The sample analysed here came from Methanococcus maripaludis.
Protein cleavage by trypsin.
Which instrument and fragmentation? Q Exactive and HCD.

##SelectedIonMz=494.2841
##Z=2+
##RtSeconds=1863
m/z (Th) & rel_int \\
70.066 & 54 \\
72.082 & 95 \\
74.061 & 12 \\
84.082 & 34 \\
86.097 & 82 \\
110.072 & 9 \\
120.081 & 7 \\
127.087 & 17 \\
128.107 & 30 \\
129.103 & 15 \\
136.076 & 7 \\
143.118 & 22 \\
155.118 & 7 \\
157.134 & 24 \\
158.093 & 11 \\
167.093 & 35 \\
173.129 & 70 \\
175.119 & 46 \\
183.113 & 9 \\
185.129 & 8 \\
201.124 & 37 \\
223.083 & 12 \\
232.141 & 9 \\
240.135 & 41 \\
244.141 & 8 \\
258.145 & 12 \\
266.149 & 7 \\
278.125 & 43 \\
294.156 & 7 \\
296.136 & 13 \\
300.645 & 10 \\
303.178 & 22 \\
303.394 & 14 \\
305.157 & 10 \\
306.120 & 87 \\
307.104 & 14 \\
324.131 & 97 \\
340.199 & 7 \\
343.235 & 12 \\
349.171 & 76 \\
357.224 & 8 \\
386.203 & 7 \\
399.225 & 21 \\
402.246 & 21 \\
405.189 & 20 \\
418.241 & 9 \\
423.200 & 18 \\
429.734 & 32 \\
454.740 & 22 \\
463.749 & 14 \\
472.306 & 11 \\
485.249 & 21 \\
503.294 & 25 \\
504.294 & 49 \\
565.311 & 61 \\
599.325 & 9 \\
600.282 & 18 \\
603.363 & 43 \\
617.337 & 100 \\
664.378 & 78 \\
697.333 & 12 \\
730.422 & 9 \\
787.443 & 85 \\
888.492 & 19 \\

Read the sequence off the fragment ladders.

Precursor at m/z 494.2841 and 2+, hence neutral mass 986.554 Da.

y series (read from the C-terminus; start 19.018, water plus a proton):
y1 175.119: +156.101 = R
y2 232.141: +57.022 = G
y3 303.178: +71.037 = A
y4 402.246: +99.068 = V
y5 503.294: +101.048 = T
y6 617.337: +114.043 = N
y7 730.422: +113.085 = L/I
y8 787.443: +57.021 = G
y9 888.492: +101.049 = T
MH+ exceeds the last y ion by 99.07, corresponding to V

Take a proton (1.007) as the start and read the b series from the N-terminus:
b2 201.124: +200.117 = a gap (could be L/I + S, or T + V, in either order)
b3 258.145: +57.021 = G

Calculated mass 986.551 Da; matched peptide VTGINTVAGR. The steps do not tell L from I, so the letters chosen there are not shown by the ladders.

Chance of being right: 0.99
Labelled peaks: immonium V 72.08, immonium T 74.06, immonium L/I 86.10, y1-17 158.09, a2 173.13, y1 175.12, b2-18 183.11, b2 201.12, y2 232.14, b3-18 240.14, b3 258.15, y3 303.18, internal TGIN 386.20, y4 402.25, y5 503.29, y6-18 599.33, y6 617.34, y7 730.42, y8 787.44, y9 888.49